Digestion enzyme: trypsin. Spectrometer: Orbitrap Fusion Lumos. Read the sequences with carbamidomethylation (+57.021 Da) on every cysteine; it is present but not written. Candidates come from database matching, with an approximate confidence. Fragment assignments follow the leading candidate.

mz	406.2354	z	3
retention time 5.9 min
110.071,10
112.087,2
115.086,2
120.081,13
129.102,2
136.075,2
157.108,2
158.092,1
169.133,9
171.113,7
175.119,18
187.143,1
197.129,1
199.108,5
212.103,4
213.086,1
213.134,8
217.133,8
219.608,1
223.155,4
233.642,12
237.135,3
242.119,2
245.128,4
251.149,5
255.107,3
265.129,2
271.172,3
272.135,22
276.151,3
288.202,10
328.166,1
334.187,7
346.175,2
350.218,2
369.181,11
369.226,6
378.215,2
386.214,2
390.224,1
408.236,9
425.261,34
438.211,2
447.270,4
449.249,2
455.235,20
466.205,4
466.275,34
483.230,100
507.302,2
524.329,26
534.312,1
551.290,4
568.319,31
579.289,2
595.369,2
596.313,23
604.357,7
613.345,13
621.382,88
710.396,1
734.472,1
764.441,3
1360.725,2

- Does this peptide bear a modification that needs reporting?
  Nope.

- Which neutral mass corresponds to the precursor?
  1215.684 Da; that is (m/z − 1.00728) times 3.

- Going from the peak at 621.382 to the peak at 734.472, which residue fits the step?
  That is a gap of 113.090, so it matches leucine or isoleucine (L/I) (residue mass 113.084).

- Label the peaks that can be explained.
  b4 at 483.230 | y5 at 621.382 | y3 at 425.261 | a5 at 568.319 | y4 at 524.329 | b5 at 596.313 | b2 at 272.135 | a4 at 455.235 | y1 at 175.119 | Imm-H at 110.071 | y2 at 288.202 | PV-CO internal at 169.133 | y3-NH3 at 408.236 | y3 2+ at 213.134 | PVH internal at 334.187 | y5-NH3 at 604.357 | HI internal at 251.149 | PN internal at 212.103 | LPVH internal at 447.270 | b4-NH3 at 466.205 | HI-CO internal at 223.155 | y2-NH3 at 271.172 | b2-NH3 at 255.107 | VH internal at 237.135 | y4-NH3 at 507.302 | b5-NH3 at 579.289 | y1-H2O at 157.108 | VHI internal at 350.218 | Imm-R-NH3 at 112.087 | b4 2+ at 242.119 | PV internal at 197.129 | DP internal at 213.086 | y1-NH3 at 158.092 | y6 at 734.472

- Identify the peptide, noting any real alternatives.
  RDPNLPVHIR
Probability correct: 0.99

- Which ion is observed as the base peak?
  m/z 483.230, ion b4, the first 4 residues (RDPN), charge 1+.

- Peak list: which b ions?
  b2, b4 and b5.

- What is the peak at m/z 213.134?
  At m/z 213.134: y3 2+, corresponding to the last 3 residues (HIR), charge 2+.